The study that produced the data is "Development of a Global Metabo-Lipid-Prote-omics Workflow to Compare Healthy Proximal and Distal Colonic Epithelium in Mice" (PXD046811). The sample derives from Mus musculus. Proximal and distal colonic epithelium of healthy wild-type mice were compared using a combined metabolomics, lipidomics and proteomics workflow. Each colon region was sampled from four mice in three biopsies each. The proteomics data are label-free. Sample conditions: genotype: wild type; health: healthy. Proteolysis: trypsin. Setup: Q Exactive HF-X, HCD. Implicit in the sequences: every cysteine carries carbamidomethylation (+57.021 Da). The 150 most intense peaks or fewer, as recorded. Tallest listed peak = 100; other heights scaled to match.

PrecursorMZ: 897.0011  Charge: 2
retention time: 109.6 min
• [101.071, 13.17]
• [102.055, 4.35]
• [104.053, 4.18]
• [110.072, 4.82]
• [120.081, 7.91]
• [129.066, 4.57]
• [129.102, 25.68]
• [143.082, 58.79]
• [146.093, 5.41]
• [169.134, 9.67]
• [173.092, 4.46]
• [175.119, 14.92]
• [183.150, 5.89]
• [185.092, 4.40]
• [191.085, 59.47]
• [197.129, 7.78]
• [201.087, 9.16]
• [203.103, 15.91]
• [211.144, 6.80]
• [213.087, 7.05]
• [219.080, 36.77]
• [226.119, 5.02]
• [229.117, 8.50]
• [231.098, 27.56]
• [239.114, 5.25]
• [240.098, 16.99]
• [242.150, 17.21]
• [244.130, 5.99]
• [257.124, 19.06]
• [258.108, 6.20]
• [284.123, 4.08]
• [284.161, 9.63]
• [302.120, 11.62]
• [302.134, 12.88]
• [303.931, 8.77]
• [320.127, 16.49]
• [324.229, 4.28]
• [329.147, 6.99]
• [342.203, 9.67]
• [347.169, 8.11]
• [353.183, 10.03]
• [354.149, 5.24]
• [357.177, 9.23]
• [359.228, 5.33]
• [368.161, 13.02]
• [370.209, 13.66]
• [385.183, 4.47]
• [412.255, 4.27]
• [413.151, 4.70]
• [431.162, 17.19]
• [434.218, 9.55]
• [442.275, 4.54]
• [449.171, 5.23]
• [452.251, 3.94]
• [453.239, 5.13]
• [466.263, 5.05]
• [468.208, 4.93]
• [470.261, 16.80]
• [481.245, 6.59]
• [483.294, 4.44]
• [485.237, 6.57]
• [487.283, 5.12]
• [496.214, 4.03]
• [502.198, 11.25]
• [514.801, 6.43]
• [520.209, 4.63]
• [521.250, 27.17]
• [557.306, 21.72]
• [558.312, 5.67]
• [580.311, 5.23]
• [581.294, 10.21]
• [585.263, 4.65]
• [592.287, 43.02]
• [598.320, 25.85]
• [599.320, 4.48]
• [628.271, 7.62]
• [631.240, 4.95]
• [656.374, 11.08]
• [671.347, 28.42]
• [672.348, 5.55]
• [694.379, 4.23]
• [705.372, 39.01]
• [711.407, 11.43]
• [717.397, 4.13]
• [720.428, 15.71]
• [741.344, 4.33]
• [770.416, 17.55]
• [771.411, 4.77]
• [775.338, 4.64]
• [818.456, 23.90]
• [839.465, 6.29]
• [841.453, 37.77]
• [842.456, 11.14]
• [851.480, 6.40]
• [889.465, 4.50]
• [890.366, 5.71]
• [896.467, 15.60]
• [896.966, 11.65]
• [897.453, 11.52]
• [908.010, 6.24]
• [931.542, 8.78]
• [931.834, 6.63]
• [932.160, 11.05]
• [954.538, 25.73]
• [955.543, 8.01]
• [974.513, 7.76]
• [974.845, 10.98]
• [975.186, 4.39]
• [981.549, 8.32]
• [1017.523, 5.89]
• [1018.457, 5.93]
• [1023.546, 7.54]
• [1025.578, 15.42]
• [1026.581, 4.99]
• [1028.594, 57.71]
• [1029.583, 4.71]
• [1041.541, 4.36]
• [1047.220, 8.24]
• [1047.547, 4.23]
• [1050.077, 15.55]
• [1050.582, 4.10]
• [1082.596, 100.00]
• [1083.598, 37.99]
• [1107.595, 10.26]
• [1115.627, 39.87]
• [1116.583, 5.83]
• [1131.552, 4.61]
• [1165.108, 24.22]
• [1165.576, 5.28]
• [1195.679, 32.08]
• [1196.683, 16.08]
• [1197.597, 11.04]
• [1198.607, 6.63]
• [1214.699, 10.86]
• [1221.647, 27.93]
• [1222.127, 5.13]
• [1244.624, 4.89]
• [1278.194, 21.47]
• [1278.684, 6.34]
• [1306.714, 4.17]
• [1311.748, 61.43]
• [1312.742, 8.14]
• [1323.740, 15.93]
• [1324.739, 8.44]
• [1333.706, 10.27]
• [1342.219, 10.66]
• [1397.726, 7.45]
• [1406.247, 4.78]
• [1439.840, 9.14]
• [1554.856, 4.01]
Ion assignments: y1 +R (175.12) | y3 +GD (347.17) | y5 +PL (557.31) | y6 +N (671.35) | y7 +V (770.42) | y8 +A (841.45) | y9 +L (954.54) | y10 +A (1025.58) | y11 +G (1082.60) | y12 +I (1195.68) | y13 +Q (1323.74) | b2 +LD (229.12) | b3 +L (342.20) | b4 +Q (470.26) | b5 +Q (598.32) | b6 +I (711.41) | b8 +GA (839.47) | y13-NH3 (1306.71) | y14-H2O(2+) (717.40) | b4-H2O (452.25) | b4-NH3 (453.24) | b5-H2O (580.31) | b5-NH3 (581.29) | b6-NH3 (694.38) | internal IGA (242.15) | internal DLQ (357.18) | internal LQQ (370.21) | internal LQQI (483.29) | internal DLQQ (485.24) | immonium Q (101.07) | y5+i (558.31) | b5+i (599.32) | y6+i (672.35) | y8+i (842.46) | y9+i (955.54) | y10+i (1026.58) | y11+i (1083.60) | y12+i (1196.68) | y13+i (1324.74)
Best candidate: LDLQQIGALAVNPLGDR (confident, 99%)
Mods: none
Molecular formula: C78H133N23O25
Precursor error: +1.9 ppm
Cleavages seen: 13 of 16
Protein: Calcineurin B homologous protein 2 (Chp2, Q9D869)
Residues whose order the peaks leave open: L1-D2, P13-L14, G15-D16